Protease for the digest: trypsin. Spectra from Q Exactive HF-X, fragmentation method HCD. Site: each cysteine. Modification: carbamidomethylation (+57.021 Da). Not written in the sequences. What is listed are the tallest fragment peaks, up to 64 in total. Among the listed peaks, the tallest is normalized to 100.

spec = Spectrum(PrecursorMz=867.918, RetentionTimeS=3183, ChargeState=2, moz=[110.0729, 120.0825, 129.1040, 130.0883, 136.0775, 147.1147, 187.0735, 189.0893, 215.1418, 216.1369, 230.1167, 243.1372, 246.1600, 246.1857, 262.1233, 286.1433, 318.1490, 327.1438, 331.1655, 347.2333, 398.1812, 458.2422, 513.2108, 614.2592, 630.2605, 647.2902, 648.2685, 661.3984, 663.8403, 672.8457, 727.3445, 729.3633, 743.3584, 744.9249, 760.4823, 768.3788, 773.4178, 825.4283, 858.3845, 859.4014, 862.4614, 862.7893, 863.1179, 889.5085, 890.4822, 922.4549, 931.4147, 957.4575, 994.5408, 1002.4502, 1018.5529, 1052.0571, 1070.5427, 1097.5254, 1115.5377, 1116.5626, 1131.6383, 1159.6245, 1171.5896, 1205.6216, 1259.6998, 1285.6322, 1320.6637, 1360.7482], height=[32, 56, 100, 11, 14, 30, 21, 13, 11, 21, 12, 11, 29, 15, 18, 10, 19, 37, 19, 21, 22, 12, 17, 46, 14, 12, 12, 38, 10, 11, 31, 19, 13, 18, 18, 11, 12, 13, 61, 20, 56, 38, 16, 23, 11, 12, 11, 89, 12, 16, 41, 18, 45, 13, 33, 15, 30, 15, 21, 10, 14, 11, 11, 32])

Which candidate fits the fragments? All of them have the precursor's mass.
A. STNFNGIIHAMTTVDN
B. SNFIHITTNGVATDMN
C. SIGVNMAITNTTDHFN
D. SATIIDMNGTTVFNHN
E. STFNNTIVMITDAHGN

Select E (STFNNTIVMITDAHGN).

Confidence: 99%
Peak assignments: 110.0729 [Imm-H] | 120.0825 [Imm-F] | 189.0893 [b(2)] | 318.1490 [b(3)-18] | 327.1438 [y(3)] | 398.1812 [y(4)] | 513.2108 [y(5)] | 614.2592 [y(6)] | 647.2902 [b(6)-18] | 648.2685 [b(6)-17] | 727.3445 [y(7)] | 858.3845 [y(8)] | 859.4014 [precursor-17^2] | 957.4575 [y(9)] | 1070.5427 [y(10)] | 1171.5896 [y(11)] | 1285.6322 [y(12)]